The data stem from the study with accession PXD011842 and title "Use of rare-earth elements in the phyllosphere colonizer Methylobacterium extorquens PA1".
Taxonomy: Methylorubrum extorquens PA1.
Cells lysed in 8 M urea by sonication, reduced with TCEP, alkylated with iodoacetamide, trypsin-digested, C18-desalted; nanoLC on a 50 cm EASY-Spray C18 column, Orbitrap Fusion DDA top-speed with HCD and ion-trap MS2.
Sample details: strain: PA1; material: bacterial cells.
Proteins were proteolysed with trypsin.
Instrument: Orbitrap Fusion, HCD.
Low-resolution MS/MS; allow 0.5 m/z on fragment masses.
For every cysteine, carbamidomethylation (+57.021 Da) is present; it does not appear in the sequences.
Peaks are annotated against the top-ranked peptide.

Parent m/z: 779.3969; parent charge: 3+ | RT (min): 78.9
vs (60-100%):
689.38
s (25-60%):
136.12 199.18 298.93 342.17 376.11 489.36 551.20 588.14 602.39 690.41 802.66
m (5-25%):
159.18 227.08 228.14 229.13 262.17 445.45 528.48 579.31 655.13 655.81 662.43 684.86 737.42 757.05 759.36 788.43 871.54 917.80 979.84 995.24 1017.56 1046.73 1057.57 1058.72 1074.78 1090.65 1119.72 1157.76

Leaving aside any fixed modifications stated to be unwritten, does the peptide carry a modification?
Modifications to report: none.

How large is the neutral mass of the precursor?
Multiplying (m/z − 1.00728) by 3 gives a neutral mass of 2335.169 Da.

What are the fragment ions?
376.11 [y3], 489.36 [y4], 602.39 [y5], 689.38 [y6], 802.66 [y7], 1017.56 [y9], 1074.78 [y10], 227.08 [b2], 342.17 [b3], 1090.65 [b11], 1057.57 [y10-NH3], 1046.73 [y21-H2O++], 199.18 [a2], 136.12 [imm(Y)], 690.41 [y6 isotope]

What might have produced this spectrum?
ILDPSSGDAYAATGNTLSIISNR - 0.99